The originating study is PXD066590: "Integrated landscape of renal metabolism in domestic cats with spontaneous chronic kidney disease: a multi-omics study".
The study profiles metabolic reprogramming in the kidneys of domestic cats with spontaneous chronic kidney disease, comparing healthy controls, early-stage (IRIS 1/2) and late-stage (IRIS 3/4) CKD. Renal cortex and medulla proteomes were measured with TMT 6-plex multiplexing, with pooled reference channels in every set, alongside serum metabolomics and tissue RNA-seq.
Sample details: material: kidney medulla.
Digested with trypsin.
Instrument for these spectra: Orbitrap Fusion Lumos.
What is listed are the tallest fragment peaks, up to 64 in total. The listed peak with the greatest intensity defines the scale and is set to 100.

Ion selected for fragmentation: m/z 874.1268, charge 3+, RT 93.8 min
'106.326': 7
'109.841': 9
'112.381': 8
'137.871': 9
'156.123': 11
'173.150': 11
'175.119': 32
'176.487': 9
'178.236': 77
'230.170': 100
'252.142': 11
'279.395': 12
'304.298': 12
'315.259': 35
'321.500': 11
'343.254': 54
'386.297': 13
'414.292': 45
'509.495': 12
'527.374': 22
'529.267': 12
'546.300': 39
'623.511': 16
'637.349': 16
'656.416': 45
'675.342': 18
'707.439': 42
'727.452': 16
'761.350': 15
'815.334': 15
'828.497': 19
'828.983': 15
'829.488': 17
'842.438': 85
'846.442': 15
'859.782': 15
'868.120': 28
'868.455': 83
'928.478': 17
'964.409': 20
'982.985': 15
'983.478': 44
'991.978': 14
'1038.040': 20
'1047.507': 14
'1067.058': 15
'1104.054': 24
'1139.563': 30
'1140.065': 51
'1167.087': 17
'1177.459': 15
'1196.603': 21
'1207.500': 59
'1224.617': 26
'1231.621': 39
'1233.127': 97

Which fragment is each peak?
175.119 = y1, 546.300 = y6, 675.342 = y7, 964.409 = y9, 1207.500 = y11, 982.985 = y16++, 1047.507 = y17++, 1104.054 = y18++, 1139.563 = y19++, 343.254 = b1, 414.292 = b2, 527.374 = b3, 656.416 = b4, 727.452 = b5, 828.497 = b6, 707.439 = b9++, 828.983 = b11++, 1038.040 = b14++, 1167.087 = b18++, 529.267 = y6-NH3, 315.259 = a1, 386.297 = a2, 868.120 = p-H2O+++, 868.455 = p-NH3+++, 230.170 = intact tag, 829.488 = b11++ isotope, 1140.065 = y19++ isotope

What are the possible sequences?
(+229.16)-LALEATIK(+229.16)DNEC(+57.02)EEGSGGIR - 99%

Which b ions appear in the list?
b1, b2, b3, b4, b5, b6, b9, b11, b14 and b18.

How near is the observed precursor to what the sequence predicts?
Using the theoretical m/z of 874.1266, one obtains an error of +0.2 ppm.